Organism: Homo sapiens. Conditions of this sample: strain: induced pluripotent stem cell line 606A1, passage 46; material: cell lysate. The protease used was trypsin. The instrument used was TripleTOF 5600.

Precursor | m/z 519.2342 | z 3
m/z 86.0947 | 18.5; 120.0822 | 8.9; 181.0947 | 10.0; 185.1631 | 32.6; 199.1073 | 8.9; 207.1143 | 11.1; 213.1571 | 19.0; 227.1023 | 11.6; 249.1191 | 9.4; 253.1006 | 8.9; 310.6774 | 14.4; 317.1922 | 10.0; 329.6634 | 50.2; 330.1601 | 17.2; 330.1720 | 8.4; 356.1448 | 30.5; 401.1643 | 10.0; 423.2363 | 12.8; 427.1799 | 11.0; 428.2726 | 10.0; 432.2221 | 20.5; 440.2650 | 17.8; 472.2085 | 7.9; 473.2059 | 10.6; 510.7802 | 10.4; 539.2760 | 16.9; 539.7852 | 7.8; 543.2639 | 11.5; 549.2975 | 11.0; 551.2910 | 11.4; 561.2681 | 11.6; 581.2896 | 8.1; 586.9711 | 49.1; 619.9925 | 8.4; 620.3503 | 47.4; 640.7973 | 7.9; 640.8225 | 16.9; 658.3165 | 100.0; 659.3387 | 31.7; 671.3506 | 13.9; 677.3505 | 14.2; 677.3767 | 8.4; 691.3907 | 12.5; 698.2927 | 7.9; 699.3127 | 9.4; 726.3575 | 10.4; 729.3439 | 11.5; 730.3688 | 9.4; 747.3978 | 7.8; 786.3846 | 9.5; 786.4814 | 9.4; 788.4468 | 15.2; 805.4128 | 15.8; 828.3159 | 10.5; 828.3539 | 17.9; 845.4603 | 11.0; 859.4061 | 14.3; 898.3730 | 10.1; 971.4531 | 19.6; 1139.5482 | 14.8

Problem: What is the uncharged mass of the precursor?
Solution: The m/z less the proton mass (1.00728), all multiplied by 3, is 1554.681 Da.

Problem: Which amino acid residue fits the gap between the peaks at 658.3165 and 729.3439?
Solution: The gap comes to 71.0274. The residue that fits is alanine (A), residue mass 71.0371.

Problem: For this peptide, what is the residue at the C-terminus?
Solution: The residue is arginine (R).

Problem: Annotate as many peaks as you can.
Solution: 317.1922: y3; 329.6634: y6(2+); 356.1448: internal PEE; 401.1643: b4; 427.1799: internal EEAP; 432.2221: y4; 472.2085: b5; 561.2681: y5; 658.3165: y6; 698.2927: b7; 729.3439: y7; 898.3730: b9

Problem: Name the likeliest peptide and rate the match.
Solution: AAEEAPEEAPEDAAR
Confidence: confident, 99%
Close rivals: none

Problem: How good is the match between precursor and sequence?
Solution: From the calculated m/z, 519.2339, an error of +0.6 ppm follows.

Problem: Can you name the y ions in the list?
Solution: y3, y4, y5, y6 and y7.

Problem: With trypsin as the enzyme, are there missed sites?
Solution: The peptide contains none.